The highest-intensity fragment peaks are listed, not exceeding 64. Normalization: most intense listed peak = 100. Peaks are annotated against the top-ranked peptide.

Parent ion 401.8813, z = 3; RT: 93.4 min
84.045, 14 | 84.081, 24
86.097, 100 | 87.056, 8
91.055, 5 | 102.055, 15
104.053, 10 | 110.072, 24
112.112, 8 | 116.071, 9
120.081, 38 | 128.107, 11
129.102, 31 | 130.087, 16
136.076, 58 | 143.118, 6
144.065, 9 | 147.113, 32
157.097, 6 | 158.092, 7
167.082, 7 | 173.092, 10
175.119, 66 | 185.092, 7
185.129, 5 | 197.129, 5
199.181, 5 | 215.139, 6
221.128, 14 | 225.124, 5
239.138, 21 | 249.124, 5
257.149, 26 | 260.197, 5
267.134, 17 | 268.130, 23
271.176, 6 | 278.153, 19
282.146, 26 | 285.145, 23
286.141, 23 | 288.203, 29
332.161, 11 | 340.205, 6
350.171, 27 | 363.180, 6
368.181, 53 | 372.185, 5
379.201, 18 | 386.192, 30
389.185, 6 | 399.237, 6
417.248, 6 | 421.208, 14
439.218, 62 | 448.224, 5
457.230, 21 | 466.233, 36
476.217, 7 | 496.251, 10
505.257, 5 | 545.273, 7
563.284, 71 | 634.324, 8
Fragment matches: 147.113 y1 +K | 278.153 y2 +M | 379.201 y3 +T | 466.233 y4 +S | 563.284 y5 +P | 282.146 y5(2+) | 634.324 y6 +A | 285.145 b2 +(+42.01)-EI | 386.192 b3 +T | 457.230 b4 +A | 129.102 y1-18 | 130.087 y1-17 | 448.224 y4-18 | 545.273 y5-18 | 267.134 b2-18 | 368.181 b3-18 | 439.218 b4-18 | 144.065 a1 | 257.149 a2 | 157.097 int PS-28 | 167.082 int PS-18 | 173.092 int TA | 185.092 int PS | 185.129 int AL | 197.129 int IT-18 | 215.139 int IT | 268.130 int PST-18 | 286.141 int PST | 84.045 E-18 immonium | 84.081 K-17 immonium | 86.097 L/I immonium | 102.055 E immonium | 104.053 M immonium
Sequences that fit:
  (+42.01)-EITALAPSTMK	90%
Molecular formula: C52H90N12O18S; Precursor mass error: +0.3 ppm; Intensity explained: 64%; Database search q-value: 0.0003

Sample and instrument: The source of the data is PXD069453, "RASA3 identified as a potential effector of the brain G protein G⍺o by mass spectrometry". The sample under study is from Mus musculus. Sample conditions: material: whole brain lysate immunoprecipitate; treatment: control IgG IP; extract: gel plug in-gel tryptic digest. Protease used: trypsin. Spectra were acquired by HCD fragmentation; the instrument was Q Exactive Plus.